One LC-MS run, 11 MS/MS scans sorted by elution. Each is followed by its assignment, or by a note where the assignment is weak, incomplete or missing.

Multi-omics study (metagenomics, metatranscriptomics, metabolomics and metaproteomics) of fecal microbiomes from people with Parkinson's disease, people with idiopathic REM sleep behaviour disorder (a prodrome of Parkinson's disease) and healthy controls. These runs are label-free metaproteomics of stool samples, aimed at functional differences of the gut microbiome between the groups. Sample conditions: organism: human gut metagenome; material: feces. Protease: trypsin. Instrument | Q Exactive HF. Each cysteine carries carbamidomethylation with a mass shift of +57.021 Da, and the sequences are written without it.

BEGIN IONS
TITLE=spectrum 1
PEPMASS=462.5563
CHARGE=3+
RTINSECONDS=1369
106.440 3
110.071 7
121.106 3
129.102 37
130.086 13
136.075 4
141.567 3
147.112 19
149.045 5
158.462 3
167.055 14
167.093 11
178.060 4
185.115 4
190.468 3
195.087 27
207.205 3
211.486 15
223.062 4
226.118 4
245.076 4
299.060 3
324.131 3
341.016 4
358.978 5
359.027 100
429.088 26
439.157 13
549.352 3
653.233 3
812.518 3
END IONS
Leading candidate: no peptide assigned
Observed mass: 1384.647 Da

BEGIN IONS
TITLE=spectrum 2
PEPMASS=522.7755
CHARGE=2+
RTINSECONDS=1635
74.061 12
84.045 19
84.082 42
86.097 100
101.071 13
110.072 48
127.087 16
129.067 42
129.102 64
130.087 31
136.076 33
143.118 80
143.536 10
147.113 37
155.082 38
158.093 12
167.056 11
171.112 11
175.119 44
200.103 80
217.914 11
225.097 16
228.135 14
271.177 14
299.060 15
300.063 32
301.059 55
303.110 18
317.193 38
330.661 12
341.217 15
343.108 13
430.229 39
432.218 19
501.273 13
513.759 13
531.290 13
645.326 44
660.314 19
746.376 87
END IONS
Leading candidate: AGAVTNVDAAR
Conf.: 0.99
Observed mass: 1043.536 Da
Annotation: imm. T = 74.061; a2+ = 101.071; b2+ = 129.067; y1-NH3+ = 158.093; y1+ = 175.119; b3+ = 200.103; GAV internal = 228.135; y3+ = 317.193; y4+ = 432.218; y5+ = 531.290; y6+ = 645.326; y7+ = 746.376

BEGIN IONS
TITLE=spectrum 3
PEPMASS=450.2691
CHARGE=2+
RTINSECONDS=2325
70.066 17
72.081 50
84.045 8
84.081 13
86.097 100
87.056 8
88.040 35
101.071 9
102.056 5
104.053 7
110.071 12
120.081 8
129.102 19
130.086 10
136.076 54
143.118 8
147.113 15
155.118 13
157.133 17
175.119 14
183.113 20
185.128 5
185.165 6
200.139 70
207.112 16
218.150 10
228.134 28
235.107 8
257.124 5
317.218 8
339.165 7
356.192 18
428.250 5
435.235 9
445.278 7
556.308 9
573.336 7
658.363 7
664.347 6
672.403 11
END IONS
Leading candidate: NLVQQVAK
Conf.: 0.95
Observed mass: 898.524 Da
Annotation: imm. V = 72.081; imm. Q-NH3 = 84.045; imm. K-NH3 = 84.081; imm. L/I = 86.097; a1+ = 87.056; imm. Q = 101.071; y1-H2O+ = 129.102; y1-NH3+ = 130.086; y1+ = 147.113; a2+ = 200.139; y2+ = 218.150; b2+ = 228.134; QQ internal = 257.124; y3+ = 317.218; VQQ internal = 356.192; y4-NH3+ = 428.250; y4+ = 445.278; y5-NH3+ = 556.308; y5+ = 573.336; y6+ = 672.403

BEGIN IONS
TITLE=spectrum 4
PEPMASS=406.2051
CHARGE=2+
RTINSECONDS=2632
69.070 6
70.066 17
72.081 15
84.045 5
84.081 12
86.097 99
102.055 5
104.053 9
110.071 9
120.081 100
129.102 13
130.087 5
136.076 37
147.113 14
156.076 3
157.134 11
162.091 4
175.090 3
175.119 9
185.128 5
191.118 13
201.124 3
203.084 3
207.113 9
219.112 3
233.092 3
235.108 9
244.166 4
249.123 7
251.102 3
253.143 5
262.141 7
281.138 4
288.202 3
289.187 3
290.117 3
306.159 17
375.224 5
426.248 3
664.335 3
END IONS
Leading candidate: FSAMLDK
Conf.: 0.80
Observed mass: 810.396 Da
Annotation: imm. K-NH3 = 84.081; imm. L/I = 86.097; imm. M = 104.053; imm. F = 120.081; y1-H2O+ = 129.102; y1-NH3+ = 130.087; y1+ = 147.113; AM-CO internal = 175.090; AM internal = 203.084; a2+ = 207.113; b2+ = 235.108; y2+ = 262.141; SAM internal = 290.117; y3+ = 375.224; y6+ = 664.335

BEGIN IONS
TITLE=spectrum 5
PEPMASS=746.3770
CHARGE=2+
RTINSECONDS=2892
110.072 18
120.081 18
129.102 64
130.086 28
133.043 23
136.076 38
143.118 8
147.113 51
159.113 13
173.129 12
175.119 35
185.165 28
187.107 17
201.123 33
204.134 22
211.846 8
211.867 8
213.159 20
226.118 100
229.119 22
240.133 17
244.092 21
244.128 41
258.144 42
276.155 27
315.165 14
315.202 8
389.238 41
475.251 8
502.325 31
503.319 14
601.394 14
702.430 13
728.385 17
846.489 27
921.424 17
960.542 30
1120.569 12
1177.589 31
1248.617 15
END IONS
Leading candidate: not identified
Observed mass: 1490.739 Da

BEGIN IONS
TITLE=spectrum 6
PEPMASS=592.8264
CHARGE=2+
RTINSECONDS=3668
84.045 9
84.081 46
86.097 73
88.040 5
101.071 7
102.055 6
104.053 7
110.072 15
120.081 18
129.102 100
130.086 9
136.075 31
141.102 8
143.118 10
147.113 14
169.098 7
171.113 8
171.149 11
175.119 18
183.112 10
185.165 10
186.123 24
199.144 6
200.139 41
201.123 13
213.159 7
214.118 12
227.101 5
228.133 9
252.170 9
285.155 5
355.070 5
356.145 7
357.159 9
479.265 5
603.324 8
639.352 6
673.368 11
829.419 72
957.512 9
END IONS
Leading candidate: NLKPEEIWR
Conf.: 0.60
Observed mass: 1183.638 Da
Annotation: imm. E-H2O = 84.045; imm. K-NH3 = 84.081; imm. L/I = 86.097; imm. E = 102.055; y1+ = 175.119; a2+ = 200.139; b2+ = 228.133; PEE internal = 356.145; y7++ = 479.265; y4+ = 603.324; y6+ = 829.419; y7+ = 957.512

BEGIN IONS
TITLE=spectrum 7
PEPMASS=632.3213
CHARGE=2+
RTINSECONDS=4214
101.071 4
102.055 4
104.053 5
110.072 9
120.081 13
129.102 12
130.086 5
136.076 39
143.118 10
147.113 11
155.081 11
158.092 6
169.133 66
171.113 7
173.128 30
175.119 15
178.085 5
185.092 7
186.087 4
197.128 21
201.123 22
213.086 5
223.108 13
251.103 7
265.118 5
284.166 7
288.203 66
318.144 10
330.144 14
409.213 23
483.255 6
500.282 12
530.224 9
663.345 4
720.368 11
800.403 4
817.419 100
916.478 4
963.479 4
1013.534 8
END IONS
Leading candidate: YSPVPGYPDLR
Conf.: 0.99
Observed mass: 1262.628 Da
Annotation: imm. Y = 136.076; PG internal = 155.081; y1-NH3+ = 158.092; PV-CO internal = 169.133; y1+ = 175.119; SP internal = 185.092; PV internal = 197.128; PD internal = 213.086; a2+ = 223.108; b2+ = 251.103; y2+ = 288.203; PGY internal = 318.144; b3-H2O+ = 330.144; y7++ = 409.213; y4-NH3+ = 483.255; y4+ = 500.282; PGYPD internal = 530.224; y5+ = 663.345; y6+ = 720.368; y7+ = 817.419; y9+ = 1013.534

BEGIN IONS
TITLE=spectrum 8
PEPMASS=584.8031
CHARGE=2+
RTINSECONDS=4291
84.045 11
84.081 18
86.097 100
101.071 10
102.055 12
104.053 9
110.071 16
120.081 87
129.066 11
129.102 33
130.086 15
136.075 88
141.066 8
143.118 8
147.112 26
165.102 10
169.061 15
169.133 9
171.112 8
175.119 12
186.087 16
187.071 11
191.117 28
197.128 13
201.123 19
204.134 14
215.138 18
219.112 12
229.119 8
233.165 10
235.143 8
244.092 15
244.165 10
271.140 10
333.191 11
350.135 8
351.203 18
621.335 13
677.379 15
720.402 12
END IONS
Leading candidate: EGYVVGNVFGK
Conf.: 0.98
Observed mass: 1167.592 Da
Annotation: imm. E-H2O = 84.045; imm. K-NH3 = 84.081; a1+ = 102.055; imm. F = 120.081; y1-H2O+ = 129.102; y1-NH3+ = 130.086; imm. Y = 136.075; y1+ = 147.112; b2-H2O+ = 169.061; b2+ = 187.071; y2+ = 204.134; VGN internal = 271.140; y3-H2O+ = 333.191; b3+ = 350.135; y3+ = 351.203; y6+ = 621.335; y7+ = 720.402

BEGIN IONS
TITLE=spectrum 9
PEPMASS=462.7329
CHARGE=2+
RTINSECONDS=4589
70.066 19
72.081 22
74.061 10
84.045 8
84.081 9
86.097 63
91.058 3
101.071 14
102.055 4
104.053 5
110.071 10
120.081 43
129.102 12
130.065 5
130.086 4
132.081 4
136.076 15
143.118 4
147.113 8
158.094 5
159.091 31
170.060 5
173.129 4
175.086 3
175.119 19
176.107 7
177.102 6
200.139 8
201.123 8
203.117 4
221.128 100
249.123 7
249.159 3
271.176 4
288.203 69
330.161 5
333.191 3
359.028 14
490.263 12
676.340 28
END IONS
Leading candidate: TFWSDLR
Conf.: 0.60
Observed mass: 923.451 Da
Annotation: a1+ = 74.061; imm. L/I = 86.097; imm. F = 120.081; y1-NH3+ = 158.094; imm. W = 159.091; y1+ = 175.119; a2+ = 221.128; b2+ = 249.123; y2-NH3+ = 271.176; y2+ = 288.203; y5-NH3++ = 330.161; y4+ = 490.263; y5+ = 676.340

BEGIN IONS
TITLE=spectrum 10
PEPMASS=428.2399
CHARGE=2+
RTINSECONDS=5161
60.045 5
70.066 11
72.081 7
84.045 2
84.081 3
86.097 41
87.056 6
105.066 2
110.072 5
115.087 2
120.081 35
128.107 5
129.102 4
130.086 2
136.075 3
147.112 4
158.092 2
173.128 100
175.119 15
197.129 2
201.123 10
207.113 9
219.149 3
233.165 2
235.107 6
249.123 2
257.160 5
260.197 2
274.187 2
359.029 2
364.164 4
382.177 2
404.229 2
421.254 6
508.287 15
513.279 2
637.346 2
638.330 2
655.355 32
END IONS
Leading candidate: SIFSFVR
Conf.: 0.85
Observed mass: 854.465 Da
Annotation: a1+ = 60.045; imm. V = 72.081; imm. L/I = 86.097; imm. F = 120.081; y1-NH3+ = 158.092; a2+ = 173.128; y1+ = 175.119; b2+ = 201.123; FS-CO internal = 207.113; FS internal = 235.107; y2-NH3+ = 257.160; y2+ = 274.187; FSF-H2O internal = 364.164; FSF internal = 382.177; y3-NH3+ = 404.229; y3+ = 421.254; y4+ = 508.287; y5-H2O+ = 637.346; y5-NH3+ = 638.330; y5+ = 655.355

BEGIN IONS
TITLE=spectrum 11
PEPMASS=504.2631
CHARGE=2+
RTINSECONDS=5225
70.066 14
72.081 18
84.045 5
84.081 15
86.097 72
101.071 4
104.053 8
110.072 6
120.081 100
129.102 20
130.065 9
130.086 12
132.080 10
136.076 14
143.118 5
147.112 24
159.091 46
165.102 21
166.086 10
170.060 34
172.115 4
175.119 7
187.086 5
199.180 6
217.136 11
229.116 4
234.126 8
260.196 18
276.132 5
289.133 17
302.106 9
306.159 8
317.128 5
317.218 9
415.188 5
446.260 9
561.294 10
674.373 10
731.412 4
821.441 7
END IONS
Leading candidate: WFLDEGLK
Conf.: 0.99
Observed mass: 1006.512 Da
Annotation: imm. E-H2O = 84.045; imm. K-NH3 = 84.081; imm. L/I = 86.097; imm. F = 120.081; y1-H2O+ = 129.102; y1-NH3+ = 130.086; y1+ = 147.112; imm. W = 159.091; LD internal = 229.116; y2+ = 260.196; a2+ = 306.159; y3+ = 317.218; y4+ = 446.260; y5+ = 561.294; y6+ = 674.373; y7+ = 821.441